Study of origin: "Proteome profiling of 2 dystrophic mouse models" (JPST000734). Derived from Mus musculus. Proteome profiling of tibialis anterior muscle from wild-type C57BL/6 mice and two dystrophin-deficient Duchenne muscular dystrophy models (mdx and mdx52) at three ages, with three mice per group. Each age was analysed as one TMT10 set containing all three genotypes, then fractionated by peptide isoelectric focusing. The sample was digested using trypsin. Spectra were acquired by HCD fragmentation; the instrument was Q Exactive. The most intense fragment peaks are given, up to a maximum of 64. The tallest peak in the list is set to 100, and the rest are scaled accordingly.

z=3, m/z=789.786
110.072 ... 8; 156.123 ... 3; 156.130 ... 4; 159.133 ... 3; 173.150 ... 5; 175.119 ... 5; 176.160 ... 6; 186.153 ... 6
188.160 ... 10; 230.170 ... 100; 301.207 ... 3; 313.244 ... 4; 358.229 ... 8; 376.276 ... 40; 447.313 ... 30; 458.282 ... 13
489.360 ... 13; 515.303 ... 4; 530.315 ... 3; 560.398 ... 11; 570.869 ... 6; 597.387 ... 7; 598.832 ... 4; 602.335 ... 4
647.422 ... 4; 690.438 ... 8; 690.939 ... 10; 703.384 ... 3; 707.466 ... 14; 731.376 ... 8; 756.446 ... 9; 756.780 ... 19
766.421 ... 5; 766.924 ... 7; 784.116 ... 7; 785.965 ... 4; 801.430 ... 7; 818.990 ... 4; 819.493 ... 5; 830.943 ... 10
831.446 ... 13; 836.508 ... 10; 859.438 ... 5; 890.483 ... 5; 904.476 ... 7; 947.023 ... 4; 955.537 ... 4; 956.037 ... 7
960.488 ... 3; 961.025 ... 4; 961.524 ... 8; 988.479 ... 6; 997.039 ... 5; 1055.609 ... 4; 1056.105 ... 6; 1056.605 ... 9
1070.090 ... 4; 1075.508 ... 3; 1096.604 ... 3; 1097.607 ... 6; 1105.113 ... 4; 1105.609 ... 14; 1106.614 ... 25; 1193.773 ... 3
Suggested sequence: (tmt)-K(succ)GSEQESVK(tmt)EFLAK(tmt)
Certainty: good
Modifications: a TMT 6/10/11-plex tag on the N-terminus, succinylation on K1, a TMT 6/10/11-plex tag on K9 and a TMT 6/10/11-plex tag on K14 | Calculated monoisotopic mass: 2366.3302 Da | Protein: cAMP-dependent protein kinase catalytic subunit alpha (Prkaca, P05132) | Residues: 9-22 | Taxon: Mus musculus | Order not shown by the fragments: none
Peak annotations: 230.170 (tag ion), 376.276 (y1), 447.313 (y2), 707.466 (y4), 458.282 (b1), 831.446 (a5), 560.398 (y3), 830.943 (b10 2+), 690.939 (y8 2+ 13C), 836.508 (y5), 961.524 (b12 2+ 13C), 690.438 (y8 2+), 731.376 (b4), 766.924 (b9 2+ 13C), 597.387 (y6 2+), 956.037 (y13 2+ 13C), 784.116 (p-NH3 3+), 904.476 (b11 2+), 988.479 (b6), 859.438 (b5), 766.421 (b9 2+), 819.493 (y10 2+ 13C), 515.303 (b2), 947.023 (y13-NH3 2+), 602.335 (b3), 961.025 (b12 2+), 955.537 (y13 2+), 818.990 (y10 2+), 1193.773 (y6), 1075.508 (b7), 960.488 (a6), 703.384 (a4)